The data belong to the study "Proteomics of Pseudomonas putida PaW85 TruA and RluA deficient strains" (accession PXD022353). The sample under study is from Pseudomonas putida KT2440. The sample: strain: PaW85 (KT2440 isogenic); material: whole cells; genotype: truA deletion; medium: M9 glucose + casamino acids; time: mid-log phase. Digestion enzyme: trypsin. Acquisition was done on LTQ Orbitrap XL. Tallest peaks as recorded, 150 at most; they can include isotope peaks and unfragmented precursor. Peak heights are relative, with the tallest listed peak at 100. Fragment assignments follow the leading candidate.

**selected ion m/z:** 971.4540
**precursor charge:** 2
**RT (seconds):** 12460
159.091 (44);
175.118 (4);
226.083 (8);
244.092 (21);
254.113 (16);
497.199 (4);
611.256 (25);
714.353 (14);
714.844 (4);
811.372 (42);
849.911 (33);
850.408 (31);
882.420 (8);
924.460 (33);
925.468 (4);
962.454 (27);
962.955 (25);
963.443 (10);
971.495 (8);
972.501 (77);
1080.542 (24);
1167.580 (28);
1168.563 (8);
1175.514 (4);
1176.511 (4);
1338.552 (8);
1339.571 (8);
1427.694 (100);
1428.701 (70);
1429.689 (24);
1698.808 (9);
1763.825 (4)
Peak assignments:
- y(1), 175.118
- y(4), 611.256
- y(6), 811.372
- y(7), 924.460
- y(9), 1080.542
- y(10), 1167.580
- y(12), 1427.694
- y(12)++, 714.353
- y(15), 1698.808
- y(15)++, 849.911
- b(2), 244.092
- b(2)-H2O, 226.083
- b(5)-H2O, 497.199
- precursor-H2O++, 962.454
- y(15)++ M+1, 850.408
- y(7) M+1, 925.468
- precursor-H2O++ M+1, 962.955
- y(12) M+1, 1428.701
Potential peptides:
1. QDPSSPYSGVISIFC[+57.0215]ER, 99%
PTMs: carbamidomethylation on C15; Elemental formula: C84H128N22O29S; Calculated mass: 1940.8938 Da; Bond coverage: 8 of 16; Species: Pseudomonas putida; Observed mass: 1940.893 Da